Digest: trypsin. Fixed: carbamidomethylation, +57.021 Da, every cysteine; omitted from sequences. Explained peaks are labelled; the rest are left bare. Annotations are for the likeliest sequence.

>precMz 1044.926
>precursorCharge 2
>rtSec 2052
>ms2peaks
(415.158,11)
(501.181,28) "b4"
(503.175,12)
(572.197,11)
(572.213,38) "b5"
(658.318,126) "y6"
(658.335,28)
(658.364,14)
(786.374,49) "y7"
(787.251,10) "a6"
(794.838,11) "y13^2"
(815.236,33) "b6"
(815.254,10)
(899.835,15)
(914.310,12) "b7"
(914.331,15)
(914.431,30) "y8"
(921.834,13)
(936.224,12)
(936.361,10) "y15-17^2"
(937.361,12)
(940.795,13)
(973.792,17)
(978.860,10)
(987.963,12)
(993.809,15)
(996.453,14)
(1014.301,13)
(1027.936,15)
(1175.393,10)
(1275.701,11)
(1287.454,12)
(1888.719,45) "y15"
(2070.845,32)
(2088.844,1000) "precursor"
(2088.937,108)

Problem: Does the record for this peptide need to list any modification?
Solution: Yes. Mods: phosphorylation on Y4 and phosphorylation on Y6.

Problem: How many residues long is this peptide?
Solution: 17 amino acid residues.

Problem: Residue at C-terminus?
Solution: Residue: arginine (R).

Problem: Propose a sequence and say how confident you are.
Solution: SLGY(ph)AY(ph)VNFQQPADAER, almost certain

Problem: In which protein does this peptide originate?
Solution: Polyadenylate-binding protein 1 (PABPC1, P11940), residues 51 to 67 (not unique: other genes encoding it, 1).